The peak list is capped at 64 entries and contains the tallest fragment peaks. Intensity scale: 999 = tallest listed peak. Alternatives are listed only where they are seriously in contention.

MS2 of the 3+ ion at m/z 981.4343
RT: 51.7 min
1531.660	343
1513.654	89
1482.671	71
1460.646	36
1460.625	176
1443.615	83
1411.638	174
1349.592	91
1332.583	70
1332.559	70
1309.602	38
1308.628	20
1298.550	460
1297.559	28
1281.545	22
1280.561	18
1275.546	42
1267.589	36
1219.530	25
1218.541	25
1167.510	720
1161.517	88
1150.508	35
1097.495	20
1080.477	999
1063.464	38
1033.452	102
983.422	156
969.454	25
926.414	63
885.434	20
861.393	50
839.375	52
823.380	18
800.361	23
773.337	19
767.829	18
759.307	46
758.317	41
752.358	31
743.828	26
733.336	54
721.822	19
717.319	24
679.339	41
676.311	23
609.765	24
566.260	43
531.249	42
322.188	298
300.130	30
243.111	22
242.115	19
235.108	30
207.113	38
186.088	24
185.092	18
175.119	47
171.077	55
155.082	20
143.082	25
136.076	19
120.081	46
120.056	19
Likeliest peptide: SFLM(ox)HTGAGDQGGGQALMSPGSC(cam)LEDFR (prob. 98%)
Modifications: oxidation on M4 and carbamidomethylation on C23 | Chemical formula: C122H188N36O43S3 | Explained intensity: 81% | Bonds covered: 19 of 27 | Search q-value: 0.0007 | Species: Homo sapiens | Precursor neutral mass: 2941.281 Da | Residues whose order the peaks leave open: S1-F2, L3-T6, G7-A8, G9-D10, Q11-G12, E25-D26
Interpreted peaks:
* 1080.477 = y9
* 1167.510 = y10
* 1298.550 = y11
* 1531.660 = b16
* 322.188 = y2
* 1460.625 = b15
* 1411.638 = y12
* 983.422 = y8
* 1033.452 = b10
* 1513.654 = b16-H2O
* 1443.615 = b15-NH3
* 1482.671 = y13
* 1332.559 = b14
* 926.414 = y7
* 733.336 = b6
* 839.375 = y6
* 861.393 = b8
* 175.119 = y1
* 120.081 = F immonium
* 566.260 = y4
* 1275.546 = b13
* 679.339 = y5
* 207.113 = a2
* 1063.464 = y9-NH3
* 235.108 = b2
* 300.130 = int. QGGG
* 609.765 = b12^2
* 186.088 = int. QG
* 243.111 = int. QGG
* 155.082 = int. PG
* 242.115 = int. SPG
* 185.092 = int. SP

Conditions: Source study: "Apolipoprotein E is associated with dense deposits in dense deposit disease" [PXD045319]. Sample from Homo sapiens. The sample: material: laser-microdissected glomeruli (FFPE kidney biopsy). The digestion used trypsin.